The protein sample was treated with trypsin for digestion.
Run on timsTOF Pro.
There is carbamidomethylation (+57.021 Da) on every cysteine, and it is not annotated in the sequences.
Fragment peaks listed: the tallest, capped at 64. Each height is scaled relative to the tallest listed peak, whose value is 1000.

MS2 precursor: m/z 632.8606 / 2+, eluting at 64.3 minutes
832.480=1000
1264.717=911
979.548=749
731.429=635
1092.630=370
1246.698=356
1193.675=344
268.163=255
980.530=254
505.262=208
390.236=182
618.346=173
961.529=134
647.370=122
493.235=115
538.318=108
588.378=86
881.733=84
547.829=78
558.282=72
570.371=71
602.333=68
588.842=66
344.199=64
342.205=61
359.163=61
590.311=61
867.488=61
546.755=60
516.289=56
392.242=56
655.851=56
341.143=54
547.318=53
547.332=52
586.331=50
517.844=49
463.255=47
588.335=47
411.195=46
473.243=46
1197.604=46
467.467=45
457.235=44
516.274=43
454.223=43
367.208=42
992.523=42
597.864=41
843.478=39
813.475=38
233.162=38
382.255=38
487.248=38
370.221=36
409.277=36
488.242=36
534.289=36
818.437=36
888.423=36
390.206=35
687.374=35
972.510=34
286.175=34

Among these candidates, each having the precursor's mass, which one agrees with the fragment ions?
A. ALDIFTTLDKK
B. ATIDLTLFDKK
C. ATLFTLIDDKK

The answer is C. Matched b and y ions by option: 2 for A, 5 for B and 11 for C.

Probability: 0.99
Labelled peaks:
390.24: y3
505.26: y4
618.35: y5
731.43: y6
832.48: y7
979.55: y8
1092.63: y9
1193.68: y10
286.18: b3
534.29: b5
647.37: b6
487.25: y4-H2O
488.24: y4-NH3
961.53: y8-H2O
588.34: y10-H2O²⁺
268.16: b3-H2O
516.29: b5-H2O
972.51: b9-H2O
1264.72: prec
342.21: LID internal
463.26: TLFT internal
588.84: y10-H2O²⁺ iso1